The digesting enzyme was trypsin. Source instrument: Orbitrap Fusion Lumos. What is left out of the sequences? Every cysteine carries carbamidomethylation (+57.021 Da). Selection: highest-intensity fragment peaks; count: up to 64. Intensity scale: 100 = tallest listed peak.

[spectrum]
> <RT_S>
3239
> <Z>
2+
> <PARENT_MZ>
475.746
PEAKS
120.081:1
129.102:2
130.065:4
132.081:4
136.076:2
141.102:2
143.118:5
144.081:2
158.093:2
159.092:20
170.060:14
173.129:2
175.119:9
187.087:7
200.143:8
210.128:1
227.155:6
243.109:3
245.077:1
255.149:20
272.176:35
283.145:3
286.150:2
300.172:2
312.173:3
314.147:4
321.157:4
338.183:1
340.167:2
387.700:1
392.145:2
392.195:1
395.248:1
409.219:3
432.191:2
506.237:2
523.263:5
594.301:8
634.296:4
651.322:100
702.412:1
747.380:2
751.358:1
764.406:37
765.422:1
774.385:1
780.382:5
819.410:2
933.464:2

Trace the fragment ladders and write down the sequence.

With a charge of 2+, the precursor at m/z 475.746 amounts to 949.477 Da as a neutral molecule.

The y series is read from the C-terminus and starts from water plus a proton (19.018):
y1 175.119: +156.101 = R
y2 338.183: +163.064 = Y
y3 409.219: +71.036 = A
y4 523.263: +114.044 = N
y5 594.301: +71.038 = A
y6 651.322: +57.021 = G
y7 764.406: +113.084 = L/I
From the last y ion to the whole peptide (MH+): 186.08 = W

The peptide comes out as WIGANAYR, calculated mass 949.477 Da. These steps cannot tell L from I.

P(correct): 99%
Ions assigned:
175.119	y1
338.183	y2
409.219	y3
523.263	y4
594.301	y5
651.322	y6
764.406	y7
300.172	b2
158.093	y1-NH3
321.157	y2-NH3
392.195	y3-NH3
506.237	y4-NH3
634.296	y6-NH3
747.380	y7-NH3
272.176	a2
243.109	internal-GAN
314.147	internal-GANA
136.076	Imm-Y
159.092	Imm-W